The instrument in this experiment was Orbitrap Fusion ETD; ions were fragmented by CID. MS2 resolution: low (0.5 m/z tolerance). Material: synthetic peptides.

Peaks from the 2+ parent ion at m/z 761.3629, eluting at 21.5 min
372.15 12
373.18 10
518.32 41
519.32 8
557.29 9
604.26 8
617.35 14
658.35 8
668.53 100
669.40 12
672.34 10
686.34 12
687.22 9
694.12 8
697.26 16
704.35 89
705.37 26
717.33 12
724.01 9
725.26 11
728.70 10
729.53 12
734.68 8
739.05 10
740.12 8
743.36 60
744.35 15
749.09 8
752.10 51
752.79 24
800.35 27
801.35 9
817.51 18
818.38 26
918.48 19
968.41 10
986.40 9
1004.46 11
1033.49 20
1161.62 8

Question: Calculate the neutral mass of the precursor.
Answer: The value is 1520.711 Da, the product of (m/z − 1.00728) and 2.

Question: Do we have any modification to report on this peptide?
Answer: The answer is no.

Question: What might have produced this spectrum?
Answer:
#1 GSESGADTISVNQTR	high

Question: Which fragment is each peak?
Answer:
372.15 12 unknown
373.18 10 unknown
518.32 41 y4
519.32 8 y4 iso1
557.29 9 unknown
604.26 8 b7
617.35 14 y5
658.35 8 unknown
668.53 100 unknown
669.40 12 unknown
672.34 10 unknown
686.34 12 y6-H2O
687.22 9 unknown
694.12 8 unknown
697.26 16 unknown
704.35 89 y6
705.37 26 unknown
717.33 12 unknown
724.01 9 unknown
725.26 11 unknown
728.70 10 unknown
729.53 12 unknown
734.68 8 unknown
739.05 10 unknown
740.12 8 unknown
743.36 60 unknown
744.35 15 unknown
749.09 8 unknown
752.10 51 p-H2O 2+
752.79 24 unknown
800.35 27 b9-H2O
801.35 9 b9-H2O iso1
817.51 18 y7
818.38 26 b9
918.48 19 y8
968.41 10 unknown
986.40 9 b11-H2O
1004.46 11 b11
1033.49 20 y9
1161.62 8 y11

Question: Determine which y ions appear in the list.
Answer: y4, y5, y6, y7, y8, y9 and y11.

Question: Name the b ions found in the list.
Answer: b7, b9 and b11.

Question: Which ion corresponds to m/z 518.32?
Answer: That's y4 at m/z 518.32, in other words the last 4 residues (NQTR), charge 1+.